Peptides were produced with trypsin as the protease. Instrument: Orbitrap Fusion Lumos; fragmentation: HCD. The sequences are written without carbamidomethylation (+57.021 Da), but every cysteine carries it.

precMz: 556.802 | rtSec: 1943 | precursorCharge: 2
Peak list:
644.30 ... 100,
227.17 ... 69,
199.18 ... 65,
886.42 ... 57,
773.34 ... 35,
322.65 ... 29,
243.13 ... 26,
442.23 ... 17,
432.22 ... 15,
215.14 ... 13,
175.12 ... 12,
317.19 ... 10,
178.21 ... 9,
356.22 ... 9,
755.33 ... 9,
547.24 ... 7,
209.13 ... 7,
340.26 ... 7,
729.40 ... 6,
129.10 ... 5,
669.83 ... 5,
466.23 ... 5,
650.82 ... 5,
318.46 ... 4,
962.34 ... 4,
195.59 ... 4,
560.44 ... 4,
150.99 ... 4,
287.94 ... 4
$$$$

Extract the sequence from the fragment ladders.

The uncharged mass of the precursor at m/z 556.802 (2+) is 1111.589 Da.

y ions read from the C-terminal end; the starting point is water plus a proton (19.018):
y1 175.12: +156.10 = R
y3 317.19: +142.07 = perhaps A + A
y4 432.22: +115.03 = D
y5 547.24: +115.02 = D
y6 644.30: +97.06 = P
y7 773.34: +129.04 = E
y8 886.42: +113.08 = L/I
What is left from the last y ion to MH+: 226.18 = perhaps L/I + L/I

b series from the N-terminal end, starting value H+ (1.007):
b2 227.17: +226.16 = perhaps L/I + L/I
b3 340.26: +113.09 = L/I

That gives [226.16]LEPDD[142.07]R; these steps do not settle the rest. Leu and Ile weigh the same, so both are written L.

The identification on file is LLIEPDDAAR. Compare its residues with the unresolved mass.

The gap of 226.16 is LL, calculated 226.168.
The gap of 142.07 is AA, calculated 142.074.
Peptide mass: 1111.587 Da (calculated).

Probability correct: 0.99
Peak identities:
y1 175.12
a2 199.18
internal-IE-CO 215.14
b2 227.17
internal-IE 243.13
y3 317.19
y6²⁺ 322.65
b3 340.26
internal-LIE 356.22
y4 432.22
y5 547.24
y6 644.30
y7-H2O 755.33
y7 773.34
y8 886.42